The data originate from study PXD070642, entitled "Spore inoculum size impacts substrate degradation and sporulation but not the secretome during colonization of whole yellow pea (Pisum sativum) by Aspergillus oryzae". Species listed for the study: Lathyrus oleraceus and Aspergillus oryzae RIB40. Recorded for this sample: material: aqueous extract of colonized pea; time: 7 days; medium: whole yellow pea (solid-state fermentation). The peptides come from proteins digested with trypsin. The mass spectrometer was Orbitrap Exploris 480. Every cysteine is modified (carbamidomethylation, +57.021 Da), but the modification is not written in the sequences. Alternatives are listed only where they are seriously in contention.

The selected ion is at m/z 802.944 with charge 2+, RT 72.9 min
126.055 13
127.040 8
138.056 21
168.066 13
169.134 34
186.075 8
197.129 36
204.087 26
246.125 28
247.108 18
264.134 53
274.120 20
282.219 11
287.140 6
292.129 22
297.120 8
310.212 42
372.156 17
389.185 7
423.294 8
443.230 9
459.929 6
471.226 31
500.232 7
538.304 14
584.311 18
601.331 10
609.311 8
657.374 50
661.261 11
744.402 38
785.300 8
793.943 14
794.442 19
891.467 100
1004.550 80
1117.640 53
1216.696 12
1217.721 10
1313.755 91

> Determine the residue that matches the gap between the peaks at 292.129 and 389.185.
The separation is 97.056, consistent with proline (P) at residue mass 97.053.

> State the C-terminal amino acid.
The residue is arginine (R).

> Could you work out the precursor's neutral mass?
Evaluating 2 × (m/z − 1.00728) gives 1603.873 Da.

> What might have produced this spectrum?
QYPVIIFSPGLGASR
Probability: 99%

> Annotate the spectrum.
891.47: y9, 1313.76: y13, 1004.55: y10, 264.13: a2, 1117.64: y11, 657.37: y7, 310.21: internal PVI, 744.40: y8, 197.13: internal PV, 169.13: internal PV-CO, 471.23: b4-NH3, 292.13: b2, 274.12: b2-H2O, 794.44: precursor-NH3 2+, 584.31: b5-NH3, 372.16: b3-NH3, 793.94: precursor-H2O 2+, 1216.70: y12, 601.33: b5, 423.29: internal PVII, 389.19: b3

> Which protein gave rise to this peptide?
1-alkyl-2-acetylglycerophosphocholine esterase (AO090012000372, Q2UD03, Aspergillus oryzae), residues 136 to 150.